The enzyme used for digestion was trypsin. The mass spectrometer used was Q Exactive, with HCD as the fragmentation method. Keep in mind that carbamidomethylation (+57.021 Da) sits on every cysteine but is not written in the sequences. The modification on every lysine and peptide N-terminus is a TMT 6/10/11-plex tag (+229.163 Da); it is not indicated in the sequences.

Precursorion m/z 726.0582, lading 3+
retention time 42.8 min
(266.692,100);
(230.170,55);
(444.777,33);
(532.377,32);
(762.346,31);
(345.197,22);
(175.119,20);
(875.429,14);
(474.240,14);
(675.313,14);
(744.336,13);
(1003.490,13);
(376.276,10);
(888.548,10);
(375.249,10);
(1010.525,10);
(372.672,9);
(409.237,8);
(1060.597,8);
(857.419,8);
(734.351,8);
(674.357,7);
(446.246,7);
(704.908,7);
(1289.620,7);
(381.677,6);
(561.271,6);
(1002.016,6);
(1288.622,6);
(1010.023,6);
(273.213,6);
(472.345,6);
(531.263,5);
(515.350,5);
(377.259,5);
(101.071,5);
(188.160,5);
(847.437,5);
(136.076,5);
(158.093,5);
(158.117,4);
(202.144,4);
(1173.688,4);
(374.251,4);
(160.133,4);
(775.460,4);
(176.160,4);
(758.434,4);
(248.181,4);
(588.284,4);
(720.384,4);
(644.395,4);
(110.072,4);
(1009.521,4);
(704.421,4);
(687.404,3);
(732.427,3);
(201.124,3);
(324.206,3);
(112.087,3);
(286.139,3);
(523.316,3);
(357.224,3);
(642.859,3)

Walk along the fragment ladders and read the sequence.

The precursor is at m/z 726.0582, its charge is 3+, and its neutral mass is 2175.153 Da.

From a start of water plus a proton (19.018), the y ions read from the C-terminal end:
y1 175.119: +156.101 = R
y2 532.377: +357.258 = K(+229.16)
y4 704.421: +172.044 = a gap consistent with D + G
y5 775.460: +71.039 = A
y6 888.548: +113.088 = L/I
y8 1060.597: +172.049 = a gap consistent with D + G
y9 1173.688: +113.091 = L/I
Step from the final y ion to the whole peptide (MH+): 1002.47 = a gap of unknown composition

Stepping through the b ions from the N-terminus, beginning from a proton (1.007):
b1 345.197: +344.190 = D with the terminal +229.16
b2 474.240: +129.043 = E
b3 561.271: +87.031 = S
b4 675.313: +114.042 = N
b5 762.346: +87.033 = S
b6 875.429: +113.083 = L/I
b7 1003.490: +128.061 = Q
b? 1288.622: +285.132 = a gap consistent with E + R, or V + W

Putting the steps together: DESNSLQL<gap 172.049>LA<gap 172.044>KR. This is not a full sequence. L = Leu or Ile.

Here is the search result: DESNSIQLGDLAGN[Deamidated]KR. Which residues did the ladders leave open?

The gap of 172.049 is GD, calculated 172.048.
The gap of 172.044 is GN[Deamidated], calculated 172.048.
The peptide's calculated mass is 2175.154 Da.

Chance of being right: 99%
Fragment matches: 266.69 (y2++), 230.17 (tag ion), 444.78 (y6++), 532.38 (y2+), 762.35 (b5+), 345.20 (b1+), 175.12 (y1+), 875.43 (b6+), 474.24 (b2+), 675.31 (b4+), 744.34 (b5-H2O+), 1003.49 (b7+), 888.55 (y6+), 1060.60 (y8+), 857.42 (b6-H2O+), 734.35 (a5+), 446.25 (a2+), 1289.62 (b10+ isotope), 561.27 (b3+), 1288.62 (b10+), 515.35 (y2-NH3+), 101.07 (imm Q), 847.44 (a6+), 158.09 (y1-NH3+), 1173.69 (y9+), 775.46 (y5+), 758.43 (y5-NH3+), 720.38 (p-NH3+++), 704.42 (y4+), 687.40 (y4-NH3+), 201.12 (internal SI), 324.21 (y3++), 112.09 (imm R-NH3), 286.14 (internal LGD), 642.86 (y10-NH3++)